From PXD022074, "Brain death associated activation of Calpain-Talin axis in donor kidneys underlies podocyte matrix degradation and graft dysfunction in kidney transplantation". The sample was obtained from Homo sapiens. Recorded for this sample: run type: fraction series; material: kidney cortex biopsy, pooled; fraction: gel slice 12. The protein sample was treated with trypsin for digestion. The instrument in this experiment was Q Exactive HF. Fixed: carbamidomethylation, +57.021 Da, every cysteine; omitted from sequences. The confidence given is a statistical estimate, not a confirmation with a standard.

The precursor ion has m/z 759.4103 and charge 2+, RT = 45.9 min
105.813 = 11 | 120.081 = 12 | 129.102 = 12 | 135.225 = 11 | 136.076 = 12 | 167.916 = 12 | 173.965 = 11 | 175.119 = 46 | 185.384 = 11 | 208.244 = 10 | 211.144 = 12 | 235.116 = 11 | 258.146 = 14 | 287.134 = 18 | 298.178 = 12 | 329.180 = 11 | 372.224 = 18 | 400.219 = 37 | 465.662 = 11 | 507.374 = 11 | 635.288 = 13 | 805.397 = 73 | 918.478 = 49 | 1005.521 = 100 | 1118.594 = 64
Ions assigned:
- y1+, 175.119
- y5+, 635.288
- y7+, 805.397
- y8+, 918.478
- y9+, 1005.521
- y10+, 1118.594
- b4+, 287.134
- b5+, 400.219
- a5+, 372.224
- internal-SGL, 258.146
- internal-ASGL, 329.180
Assignment: AASGLLSIGLCKGDR
ID confidence: secure
Modifications: only the fixed ones | Formula: C63H112N20O21S | Calculated monoisotopic mass: 1516.8032 Da | Precursor mass error: +1.9 ppm | Cleavages seen: 7 of 14 | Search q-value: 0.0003 | Precursor neutral mass: 1516.806 Da